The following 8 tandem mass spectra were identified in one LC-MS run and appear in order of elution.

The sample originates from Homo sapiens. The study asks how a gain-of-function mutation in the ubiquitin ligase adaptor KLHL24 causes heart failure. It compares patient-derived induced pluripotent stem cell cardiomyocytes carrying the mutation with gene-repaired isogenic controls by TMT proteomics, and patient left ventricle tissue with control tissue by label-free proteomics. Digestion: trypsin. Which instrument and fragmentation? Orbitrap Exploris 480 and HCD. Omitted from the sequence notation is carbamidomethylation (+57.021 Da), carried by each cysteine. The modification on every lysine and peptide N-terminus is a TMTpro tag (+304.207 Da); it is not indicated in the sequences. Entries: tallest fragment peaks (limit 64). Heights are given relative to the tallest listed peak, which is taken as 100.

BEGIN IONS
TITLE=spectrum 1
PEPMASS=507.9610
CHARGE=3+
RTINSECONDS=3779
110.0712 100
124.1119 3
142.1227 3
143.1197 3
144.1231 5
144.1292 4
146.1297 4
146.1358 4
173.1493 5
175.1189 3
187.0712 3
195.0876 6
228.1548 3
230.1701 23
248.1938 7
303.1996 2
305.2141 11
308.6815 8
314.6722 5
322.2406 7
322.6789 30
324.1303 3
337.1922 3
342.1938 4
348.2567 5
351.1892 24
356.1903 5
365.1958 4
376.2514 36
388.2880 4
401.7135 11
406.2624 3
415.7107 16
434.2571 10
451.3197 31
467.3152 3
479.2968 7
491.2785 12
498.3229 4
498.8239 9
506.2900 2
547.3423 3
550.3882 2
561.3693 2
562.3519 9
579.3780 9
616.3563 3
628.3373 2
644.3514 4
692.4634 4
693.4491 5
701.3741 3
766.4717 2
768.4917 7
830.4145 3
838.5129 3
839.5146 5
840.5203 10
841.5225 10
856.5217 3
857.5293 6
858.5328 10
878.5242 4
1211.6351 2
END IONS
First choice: AMHGELQK
Match probability: 0.99
Calculated monoisotopic mass: 1520.8630 Da
Mass error: -1.2 ppm
Share of listed intensity explained: 57%
Bond coverage: 6 of 7
Organism: Homo sapiens
Neutral mass: 1520.861 Da
Order not shown by the fragments: M2-H3
Peaks accounted for: 110.0712: imm H; 187.0712: int GE; 195.0876: int HG; 305.2141: tag ion; 322.6789: b3^2; 324.1303: int HGE; 348.2567: a1; 351.1892: b4^2; 376.2514: b1; 415.7107: b5^2; 451.3197: y1; 479.2968: a2; 561.3693: y2-H2O; 562.3519: y2-NH3; 579.3780: y2; 616.3563: a3; 644.3514: b3; 692.4634: y3; 701.3741: b4; 830.4145: b5; 878.5242: y5

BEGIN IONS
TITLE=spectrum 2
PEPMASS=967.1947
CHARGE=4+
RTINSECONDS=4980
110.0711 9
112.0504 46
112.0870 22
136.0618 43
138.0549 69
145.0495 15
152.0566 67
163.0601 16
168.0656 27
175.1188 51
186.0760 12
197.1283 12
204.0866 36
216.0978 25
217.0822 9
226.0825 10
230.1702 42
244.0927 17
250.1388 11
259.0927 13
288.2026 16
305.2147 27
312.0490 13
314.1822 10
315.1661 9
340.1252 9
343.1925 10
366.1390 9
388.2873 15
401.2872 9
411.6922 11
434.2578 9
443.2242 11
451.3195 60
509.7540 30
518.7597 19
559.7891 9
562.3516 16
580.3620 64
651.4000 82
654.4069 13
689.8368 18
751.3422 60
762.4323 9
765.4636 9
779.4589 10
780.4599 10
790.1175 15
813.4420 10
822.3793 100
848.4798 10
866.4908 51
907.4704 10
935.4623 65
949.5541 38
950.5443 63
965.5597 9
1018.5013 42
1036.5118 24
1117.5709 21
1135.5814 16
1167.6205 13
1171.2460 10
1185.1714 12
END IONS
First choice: ESDDALTVNEETSEENNQMEESDVSQAEK
Match probability: 0.90
Calculated monoisotopic mass: 3864.7464 Da
Mass error: +0.9 ppm
Share of listed intensity explained: 48%
Bond coverage: 13 of 28
Organism: Homo sapiens
Neutral mass: 3864.750 Da
Order not shown by the fragments: S2-D4, N9-E21, S22-D23
Peaks accounted for: 216.0978: int SQ; 217.0822: int SE; 226.0825: int NE-H2O; 244.0927: int NE; 259.0927: int EE; 305.2147: tag ion; 315.1661: int TVN; 434.2578: b1; 451.3195: y1; 562.3516: y2-H2O; 580.3620: y2; 651.4000: y3; 751.3422: b4; 762.4323: y4-NH3; 779.4589: y4; 822.3793: b5; 848.4798: y5-H2O; 866.4908: y5; 907.4704: a6; 935.4623: b6; 965.5597: y6; 1018.5013: b7-H2O; 1036.5118: b7; 1117.5709: b8-H2O; 1135.5814: b8; 1167.6205: y8

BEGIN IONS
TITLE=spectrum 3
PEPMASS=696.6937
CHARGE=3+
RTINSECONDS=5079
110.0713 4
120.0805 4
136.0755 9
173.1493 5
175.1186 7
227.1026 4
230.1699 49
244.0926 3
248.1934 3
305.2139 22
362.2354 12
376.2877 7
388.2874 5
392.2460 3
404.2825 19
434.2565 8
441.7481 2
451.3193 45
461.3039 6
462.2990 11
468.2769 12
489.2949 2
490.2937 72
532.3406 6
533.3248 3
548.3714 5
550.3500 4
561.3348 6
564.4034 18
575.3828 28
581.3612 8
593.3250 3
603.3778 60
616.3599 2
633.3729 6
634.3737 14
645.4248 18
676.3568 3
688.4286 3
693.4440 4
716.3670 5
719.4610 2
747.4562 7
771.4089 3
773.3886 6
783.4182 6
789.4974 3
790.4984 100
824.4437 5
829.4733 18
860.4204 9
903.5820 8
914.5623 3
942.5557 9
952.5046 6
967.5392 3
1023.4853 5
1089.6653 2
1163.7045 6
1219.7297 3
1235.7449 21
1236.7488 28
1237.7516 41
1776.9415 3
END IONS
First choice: YLNEQLYSGPSSAAQR
Match probability: 0.90
Calculated monoisotopic mass: 2087.0608 Da
Mass error: -0.7 ppm
Share of listed intensity explained: 12%
Bond coverage: 9 of 15
Organism: Homo sapiens
Neutral mass: 2087.059 Da
Order not shown by the fragments: N3-E4, P10-Q15
Peaks accounted for: 136.0755: imm Y; 175.1186: y1; 305.2139: tag ion; 468.2769: b1; 581.3612: b2; 716.3670: y7; 773.3886: y8; 824.4437: b4; 860.4204: y9; 952.5046: b5; 1023.4853: y10

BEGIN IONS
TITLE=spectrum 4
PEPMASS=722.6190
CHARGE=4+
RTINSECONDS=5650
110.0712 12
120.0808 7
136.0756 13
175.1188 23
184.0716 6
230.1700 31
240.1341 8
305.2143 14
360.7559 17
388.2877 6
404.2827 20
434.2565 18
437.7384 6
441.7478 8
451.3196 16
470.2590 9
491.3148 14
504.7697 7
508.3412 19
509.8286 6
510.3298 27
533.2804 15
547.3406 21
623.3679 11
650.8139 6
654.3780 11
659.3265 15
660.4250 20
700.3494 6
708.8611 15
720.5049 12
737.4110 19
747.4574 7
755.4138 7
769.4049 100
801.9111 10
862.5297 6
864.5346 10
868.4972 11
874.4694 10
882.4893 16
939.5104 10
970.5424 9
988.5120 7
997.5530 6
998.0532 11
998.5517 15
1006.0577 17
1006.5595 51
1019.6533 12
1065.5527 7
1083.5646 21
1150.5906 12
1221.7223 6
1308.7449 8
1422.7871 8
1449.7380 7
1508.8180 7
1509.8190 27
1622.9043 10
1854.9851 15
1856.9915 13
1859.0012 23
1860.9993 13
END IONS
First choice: VSYDLGSGMASVVSNQNHNDGK
Match probability: 0.99
Calculated monoisotopic mass: 2886.4427 Da
Mass error: +1.4 ppm
Share of listed intensity explained: 41%
Bond coverage: 16 of 21
Organism: Homo sapiens
Neutral mass: 2886.447 Da
Order not shown by the fragments: S7-G8, M9-A10, S11-V12, S14-Q16
Peaks accounted for: 110.0712: imm H; 136.0756: imm Y; 305.2143: tag ion; 404.2827: b1; 437.7384: y5^2; 451.3196: y1; 491.3148: b2; 508.3412: y2; 623.3679: y3; 650.8139: y9-NH3^2; 654.3780: b3; 659.3265: y9^2; 700.3494: y10-NH3^2; 708.8611: y10^2; 737.4110: y4; 769.4049: b4; 801.9111: y12^2; 874.4694: y5; 882.4893: b5; 939.5104: b6; 988.5120: y6; 1065.5527: b8-H2O; 1083.5646: b8

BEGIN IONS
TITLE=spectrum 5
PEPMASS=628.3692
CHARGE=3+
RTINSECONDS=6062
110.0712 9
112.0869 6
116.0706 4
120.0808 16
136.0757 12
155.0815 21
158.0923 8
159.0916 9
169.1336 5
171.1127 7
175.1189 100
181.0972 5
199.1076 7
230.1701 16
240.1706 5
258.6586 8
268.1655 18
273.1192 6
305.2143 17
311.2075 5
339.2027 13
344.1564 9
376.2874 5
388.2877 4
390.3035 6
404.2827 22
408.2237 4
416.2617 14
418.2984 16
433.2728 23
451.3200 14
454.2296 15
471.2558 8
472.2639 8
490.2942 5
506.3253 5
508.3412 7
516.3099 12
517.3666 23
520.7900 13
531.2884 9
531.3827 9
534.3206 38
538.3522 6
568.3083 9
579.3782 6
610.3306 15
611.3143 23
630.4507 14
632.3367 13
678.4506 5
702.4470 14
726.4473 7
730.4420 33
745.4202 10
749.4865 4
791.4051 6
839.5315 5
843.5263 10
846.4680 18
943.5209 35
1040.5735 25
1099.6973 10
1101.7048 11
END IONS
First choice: QTPVLPPTITDQIR
Match probability: 0.99
Calculated monoisotopic mass: 1882.0849 Da
Mass error: +0.5 ppm
Share of listed intensity explained: 51%
Bond coverage: 11 of 13
Organism: Homo sapiens
Neutral mass: 1882.086 Da
Order not shown by the fragments: P3-V4, Q12-I13
Peaks accounted for: 112.0869: imm R-NH3; 158.0923: y1-NH3; 171.1127: int TP-CO; 175.1189: y1; 181.0972: int TP-H2O; 199.1076: int TP; 305.2143: tag ion; 416.2617: y3; 433.2728: b1; 472.2639: y8^2; 506.3253: a2; 516.3099: b2-H2O; 520.7900: y9^2; 531.2884: y4; 534.3206: b2; 632.3367: y5; 702.4470: a4; 730.4420: b4; 745.4202: y6; 843.5263: b5; 846.4680: y7; 943.5209: y8; 1040.5735: y9

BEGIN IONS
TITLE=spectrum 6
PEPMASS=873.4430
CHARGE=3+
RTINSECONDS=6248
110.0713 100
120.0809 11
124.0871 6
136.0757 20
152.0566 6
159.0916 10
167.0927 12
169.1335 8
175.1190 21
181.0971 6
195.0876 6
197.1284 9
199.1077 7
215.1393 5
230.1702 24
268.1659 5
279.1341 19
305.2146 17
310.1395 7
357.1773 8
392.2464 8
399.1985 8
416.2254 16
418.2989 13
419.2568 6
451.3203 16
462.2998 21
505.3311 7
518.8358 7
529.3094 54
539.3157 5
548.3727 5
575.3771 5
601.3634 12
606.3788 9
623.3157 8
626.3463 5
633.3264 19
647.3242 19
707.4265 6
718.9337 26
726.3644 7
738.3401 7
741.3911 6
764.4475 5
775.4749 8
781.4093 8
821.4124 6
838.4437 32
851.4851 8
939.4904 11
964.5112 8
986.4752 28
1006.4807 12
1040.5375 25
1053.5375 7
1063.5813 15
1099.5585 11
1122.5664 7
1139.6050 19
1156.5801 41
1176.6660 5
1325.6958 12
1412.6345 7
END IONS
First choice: SFSTGSDLGHWVTTPPDIPGSR
Match probability: 0.99
Calculated monoisotopic mass: 2617.3097 Da
Mass error: -1.0 ppm
Share of listed intensity explained: 58%
Bond coverage: 15 of 21
Organism: Homo sapiens
Neutral mass: 2617.307 Da
Order not shown by the fragments: T4-D7, P16-D17, P19-S21
Peaks accounted for: 110.0713: imm H; 120.0809: imm F; 159.0916: imm W; 167.0927: int GH-CO; 175.1190: y1; 181.0971: int TP-H2O; 195.0876: int GH; 199.1077: int TP; 268.1659: int IPG; 305.2146: tag ion; 310.1395: int PPD; 392.2464: b1; 399.1985: y4-NH3; 416.2254: y4; 529.3094: y5; 539.3157: b2; 626.3463: b3; 647.3242: b10^2; 741.3911: y7; 821.4124: y8-NH3; 838.4437: y8; 939.4904: y9; 986.4752: b7; 1040.5375: y10; 1099.5585: b8; 1139.6050: y11; 1156.5801: b9; 1325.6958: y12

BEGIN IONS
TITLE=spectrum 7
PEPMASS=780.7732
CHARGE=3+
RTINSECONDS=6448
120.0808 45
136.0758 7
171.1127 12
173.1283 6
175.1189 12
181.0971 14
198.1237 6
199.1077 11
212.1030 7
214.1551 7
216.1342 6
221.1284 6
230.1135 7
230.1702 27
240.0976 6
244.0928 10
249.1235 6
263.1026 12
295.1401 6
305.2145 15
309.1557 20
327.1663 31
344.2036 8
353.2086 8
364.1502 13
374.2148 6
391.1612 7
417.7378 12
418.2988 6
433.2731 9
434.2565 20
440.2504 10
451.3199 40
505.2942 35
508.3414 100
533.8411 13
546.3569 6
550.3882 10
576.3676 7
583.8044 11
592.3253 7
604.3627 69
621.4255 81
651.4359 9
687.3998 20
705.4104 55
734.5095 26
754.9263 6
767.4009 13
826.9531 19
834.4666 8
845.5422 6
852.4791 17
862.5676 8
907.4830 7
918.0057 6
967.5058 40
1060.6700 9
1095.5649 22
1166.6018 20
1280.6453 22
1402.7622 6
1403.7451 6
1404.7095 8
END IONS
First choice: EAVTFDQANPTQILGK
Match probability: 0.99
Calculated monoisotopic mass: 2339.2982 Da
Mass error: -0.2 ppm
Share of listed intensity explained: 74%
Bond coverage: 14 of 15
Organism: Homo sapiens
Neutral mass: 2339.298 Da
Order not shown by the fragments: P10-T11
Peaks accounted for: 120.0808: imm F; 171.1127: int AV; 181.0971: int PT-H2O; 199.1077: int PT; 212.1030: int NP; 221.1284: int TF-CO; 230.1135: int TQ; 244.0928: int DQ; 249.1235: int TF; 263.1026: int FD; 305.2145: tag ion; 309.1557: int PTQ-H2O; 327.1663: int PTQ; 364.1502: int TFD; 391.1612: int FDQ; 434.2565: b1; 440.2504: int PTQI; 451.3199: y1; 505.2942: b2; 508.3414: y2; 576.3676: a3; 604.3627: b3; 621.4255: y3; 705.4104: b4; 734.5095: y4; 834.4666: b5-H2O; 845.5422: y5-NH3; 852.4791: b5; 862.5676: y5; 967.5058: b6; 1060.6700: y7; 1095.5649: b7; 1166.6018: b8; 1280.6453: b9

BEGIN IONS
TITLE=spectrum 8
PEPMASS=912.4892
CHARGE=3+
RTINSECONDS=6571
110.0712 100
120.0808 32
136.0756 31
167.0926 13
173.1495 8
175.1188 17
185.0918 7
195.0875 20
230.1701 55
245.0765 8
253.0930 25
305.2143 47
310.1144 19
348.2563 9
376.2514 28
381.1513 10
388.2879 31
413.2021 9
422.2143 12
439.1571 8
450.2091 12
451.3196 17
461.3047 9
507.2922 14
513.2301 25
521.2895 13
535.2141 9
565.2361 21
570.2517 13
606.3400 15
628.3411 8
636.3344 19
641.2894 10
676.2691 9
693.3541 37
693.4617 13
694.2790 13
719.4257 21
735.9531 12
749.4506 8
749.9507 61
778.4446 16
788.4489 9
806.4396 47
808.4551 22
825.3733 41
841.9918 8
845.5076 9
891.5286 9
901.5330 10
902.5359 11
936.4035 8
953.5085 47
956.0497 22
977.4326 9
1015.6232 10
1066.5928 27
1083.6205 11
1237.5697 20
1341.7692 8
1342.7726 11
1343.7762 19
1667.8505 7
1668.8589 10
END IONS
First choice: AMEGIFIKPSVEPSAGHDEL
Match probability: 0.99
Calculated monoisotopic mass: 2734.4497 Da
Mass error: -1.4 ppm
Share of listed intensity explained: 65%
Bond coverage: 14 of 19
Organism: Homo sapiens
Neutral mass: 2734.446 Da
Order not shown by the fragments: P9-S10, P13-S14, H17-L20
Peaks accounted for: 110.0712: imm H; 120.0808: imm F; 167.0926: int GH-CO; 185.0918: int PS; 195.0875: int GH; 245.0765: int DE; 253.0930: int HD; 305.2143: tag ion; 310.1144: int GHD; 348.2563: a1; 376.2514: b1; 381.1513: int AGHD; 413.2021: int PSVE; 439.1571: int GHDE; 450.2091: int PSAGH; 507.2922: b2; 513.2301: y4; 565.2361: int PSAGHD; 570.2517: y5; 636.3344: b3; 641.2894: y6; 693.3541: b4; 693.4617: int FIK; 749.9507: b8^2; 778.4446: a5; 806.4396: b5; 825.3733: y8; 841.9918: b10^2; 891.5286: b11^2; 936.4035: y9-H2O; 953.5085: b6; 956.0497: b12^2; 1066.5928: b7; 1237.5697: y12